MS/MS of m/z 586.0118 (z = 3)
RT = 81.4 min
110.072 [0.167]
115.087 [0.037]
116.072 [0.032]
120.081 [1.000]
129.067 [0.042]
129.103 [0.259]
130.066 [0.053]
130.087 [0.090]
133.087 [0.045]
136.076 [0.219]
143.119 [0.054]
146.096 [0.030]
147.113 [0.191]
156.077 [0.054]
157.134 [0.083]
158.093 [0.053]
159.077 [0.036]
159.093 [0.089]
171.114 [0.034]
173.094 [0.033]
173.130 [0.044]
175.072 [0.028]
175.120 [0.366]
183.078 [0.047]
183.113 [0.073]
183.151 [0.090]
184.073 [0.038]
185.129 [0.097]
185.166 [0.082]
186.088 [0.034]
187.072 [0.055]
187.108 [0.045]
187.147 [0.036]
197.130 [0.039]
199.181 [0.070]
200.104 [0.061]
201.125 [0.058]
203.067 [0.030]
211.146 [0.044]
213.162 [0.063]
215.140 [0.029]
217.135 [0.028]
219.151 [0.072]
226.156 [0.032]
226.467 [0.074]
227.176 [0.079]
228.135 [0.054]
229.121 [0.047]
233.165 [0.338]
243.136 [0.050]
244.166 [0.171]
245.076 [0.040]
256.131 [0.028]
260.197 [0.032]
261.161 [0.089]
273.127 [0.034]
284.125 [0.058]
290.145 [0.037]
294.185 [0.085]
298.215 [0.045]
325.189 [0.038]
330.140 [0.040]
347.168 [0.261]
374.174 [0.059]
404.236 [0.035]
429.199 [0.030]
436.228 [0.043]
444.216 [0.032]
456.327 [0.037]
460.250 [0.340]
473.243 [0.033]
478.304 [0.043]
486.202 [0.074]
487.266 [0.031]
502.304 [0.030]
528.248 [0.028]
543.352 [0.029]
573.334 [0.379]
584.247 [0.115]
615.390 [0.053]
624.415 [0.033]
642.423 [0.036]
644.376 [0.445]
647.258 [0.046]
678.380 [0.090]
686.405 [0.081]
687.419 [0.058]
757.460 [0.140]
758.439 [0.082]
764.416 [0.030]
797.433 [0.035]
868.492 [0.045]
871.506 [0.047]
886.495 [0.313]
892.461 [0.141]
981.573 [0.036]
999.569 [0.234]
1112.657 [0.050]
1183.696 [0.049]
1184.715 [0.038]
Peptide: KTILSVEDILALIGDR [99%]
Precursor error: -0.4 ppm
Explained intensity: 32%
Bonds covered: 10 of 15
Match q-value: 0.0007
Precursor neutral mass: 1755.014 Da
Order not fixed by the main ion series: K1-S5, E7-D8
Assignments:
- y_1+, 175.12
- y_2+, 290.15
- y_3+, 347.17
- y_4+, 460.25
- y_5+, 573.33
- y_6+, 644.38
- y_7+, 757.46
- b_5+, 543.35
- b_6+, 642.42
- b_8+, 886.50
- b_9+, 999.57
- b_10+, 1112.66
- b_11+, 1183.70
- y_1-NH3+, 158.09
- y_3-NH3+, 330.14
- b_6-H2O+, 624.42
- b_8-H2O+, 868.49
- b_9-H2O+, 981.57
- int ILA, 298.22

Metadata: The digest was prepared with trypsin. Acquired with HCD fragmentation.